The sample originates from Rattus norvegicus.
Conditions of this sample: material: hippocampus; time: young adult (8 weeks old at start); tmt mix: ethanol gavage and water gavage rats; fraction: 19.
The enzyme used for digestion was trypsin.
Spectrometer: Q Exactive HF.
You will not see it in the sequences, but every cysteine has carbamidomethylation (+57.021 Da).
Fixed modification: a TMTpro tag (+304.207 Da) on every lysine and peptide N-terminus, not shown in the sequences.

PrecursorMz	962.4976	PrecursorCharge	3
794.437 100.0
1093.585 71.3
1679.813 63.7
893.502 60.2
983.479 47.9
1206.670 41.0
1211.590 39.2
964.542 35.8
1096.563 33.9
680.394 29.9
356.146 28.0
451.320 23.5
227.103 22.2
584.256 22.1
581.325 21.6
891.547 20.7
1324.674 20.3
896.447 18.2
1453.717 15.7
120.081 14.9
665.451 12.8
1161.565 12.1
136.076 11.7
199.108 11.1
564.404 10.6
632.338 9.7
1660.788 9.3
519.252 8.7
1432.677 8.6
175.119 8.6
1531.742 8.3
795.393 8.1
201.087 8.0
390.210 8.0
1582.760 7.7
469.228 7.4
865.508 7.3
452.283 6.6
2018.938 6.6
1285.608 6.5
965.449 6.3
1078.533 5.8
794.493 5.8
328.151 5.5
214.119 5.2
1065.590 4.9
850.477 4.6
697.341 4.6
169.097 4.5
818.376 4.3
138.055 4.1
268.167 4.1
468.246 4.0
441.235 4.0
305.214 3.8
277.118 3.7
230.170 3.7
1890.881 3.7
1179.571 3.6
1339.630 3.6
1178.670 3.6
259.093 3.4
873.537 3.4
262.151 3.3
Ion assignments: y1 = 175.119, y2 = 262.151, y3 = 390.210, y4 = 519.252, y5 = 632.338, y6 = 795.393, y7 = 896.447, y8 = 983.479, y9 = 1096.563, y10 = 1211.590, y11 = 1324.674, y12 = 1453.717, y13 = 1582.760, y14 = 1679.813, b1 = 452.283, b2 = 581.325, b3 = 680.394, b4 = 794.437, b5 = 893.502, b6 = 964.542, b7 = 1093.585, b8 = 1206.670, a5 = 865.508, a7 = 1065.590, a8 = 1178.670, int. PE-CO = 199.108, int. AE = 201.087, int. VN = 214.119, int. PE = 227.103, int. EE = 259.093, int. PEE = 356.146, int. ELPE = 469.228, int. PEEID = 584.256, int. PEEIDI = 697.341, immonium F = 120.081, immonium Y = 136.076, cleaved tag = 305.214
Shortlist:
1. FEVNVAELPEEIDISTYIEQSR, 0.99
PTMs: only the fixed ones
Molecular formula: C122[13C]7H202N28[15N]2O44
Precursor error: +1.5 ppm
Matched intensity: 81%
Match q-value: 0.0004
Measured neutral mass: 2884.471 Da